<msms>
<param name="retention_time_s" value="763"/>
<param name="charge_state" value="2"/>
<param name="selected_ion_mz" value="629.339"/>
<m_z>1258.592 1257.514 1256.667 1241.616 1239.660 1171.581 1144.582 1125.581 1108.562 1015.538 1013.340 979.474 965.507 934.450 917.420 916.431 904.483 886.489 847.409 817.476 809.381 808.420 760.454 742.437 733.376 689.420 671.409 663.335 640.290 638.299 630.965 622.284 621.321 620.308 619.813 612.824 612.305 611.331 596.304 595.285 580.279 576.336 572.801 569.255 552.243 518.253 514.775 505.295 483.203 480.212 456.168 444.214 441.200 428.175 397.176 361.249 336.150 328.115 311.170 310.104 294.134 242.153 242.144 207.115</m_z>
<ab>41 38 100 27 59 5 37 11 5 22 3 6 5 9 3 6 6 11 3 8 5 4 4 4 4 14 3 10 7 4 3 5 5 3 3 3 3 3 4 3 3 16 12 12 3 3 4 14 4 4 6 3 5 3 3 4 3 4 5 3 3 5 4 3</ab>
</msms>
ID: LQ[-17.0265]ESGALAGSTLK
Estimated confidence: 75%
Competing matches: none in contention
Measured neutral mass: 1256.663 Da
Ions assigned: {"1144.582": "y12", "1015.538": "y11-H2O", "576.336": "y6", "689.420": "y7", "505.295": "y5", "569.255": "b6", "572.801": "y12 2+", "886.489": "y10-H2O", "817.476": "y9", "441.200": "b4", "742.437": "y8-H2O", "480.212": "b5-H2O", "760.454": "y8", "361.249": "y3", "328.115": "int(Q[-17.0265]ES)", "310.104": "int(Q[-17.0265]ES-H2O)", "336.150": "b3-H2O", "671.409": "y7-H2O", "207.115": "b2-H2O"}

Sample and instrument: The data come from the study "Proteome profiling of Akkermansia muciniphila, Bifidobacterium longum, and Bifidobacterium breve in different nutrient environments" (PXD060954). Sample species: Akkermansia muciniphila ATCC BAA-835. Experimental condition: strain: ATCC BAA-835; treatment: monoculture; medium: BHI base medium; material: cell pellet; time: 24 h. The enzyme used for digestion was trypsin. Spectrometer: timsTOF Pro.